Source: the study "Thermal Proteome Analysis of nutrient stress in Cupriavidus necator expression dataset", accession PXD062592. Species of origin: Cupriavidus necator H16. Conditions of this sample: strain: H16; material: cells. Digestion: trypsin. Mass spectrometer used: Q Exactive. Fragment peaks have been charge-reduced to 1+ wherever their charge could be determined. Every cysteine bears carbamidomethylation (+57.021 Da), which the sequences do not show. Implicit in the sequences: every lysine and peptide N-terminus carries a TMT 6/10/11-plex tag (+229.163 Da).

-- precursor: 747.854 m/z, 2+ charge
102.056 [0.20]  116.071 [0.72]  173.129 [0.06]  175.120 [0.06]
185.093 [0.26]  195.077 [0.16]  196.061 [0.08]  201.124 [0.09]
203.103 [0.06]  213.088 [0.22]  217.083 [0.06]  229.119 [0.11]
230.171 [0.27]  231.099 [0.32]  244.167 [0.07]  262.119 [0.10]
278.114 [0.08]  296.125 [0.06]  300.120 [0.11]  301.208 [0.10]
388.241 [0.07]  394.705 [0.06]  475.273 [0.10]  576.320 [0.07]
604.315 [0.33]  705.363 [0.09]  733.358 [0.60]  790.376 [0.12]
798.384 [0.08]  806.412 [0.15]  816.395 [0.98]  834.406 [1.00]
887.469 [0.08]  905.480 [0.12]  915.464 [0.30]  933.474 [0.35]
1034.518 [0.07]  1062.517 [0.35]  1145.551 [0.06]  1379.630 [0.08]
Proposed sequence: ASSEETVETTDP, probability 0.99
Elemental formula: C58[13C]4H100N13[15N]O28
Matched intensity: 87%
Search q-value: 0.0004
Protein: DUF502 domain-containing protein (H16_A0452, Q0KEG9)
Organism: Cupriavidus necator
Precursor neutral mass: 1493.693 Da
Order not shown by the fragments: none
Peak identities:
E immonium: 102.056
y1: 116.071
int TV-28: 173.129
int TT-18: 185.093
int TV: 201.124
int TT: 203.103
y2-18: 213.088
int SE: 217.083
int VE: 229.119
tag ion: 230.171
y2: 231.099
b1: 301.208
b2: 388.241
b3: 475.273
a4: 576.320
b4: 604.315
a5: 705.363
b5: 733.358
a6: 806.412
b6-18: 816.395
b6: 834.406
a7: 905.480
b7-18: 915.464
b7: 933.474
a8: 1034.518
b8: 1062.517
b9-18: 1145.551
b11: 1379.630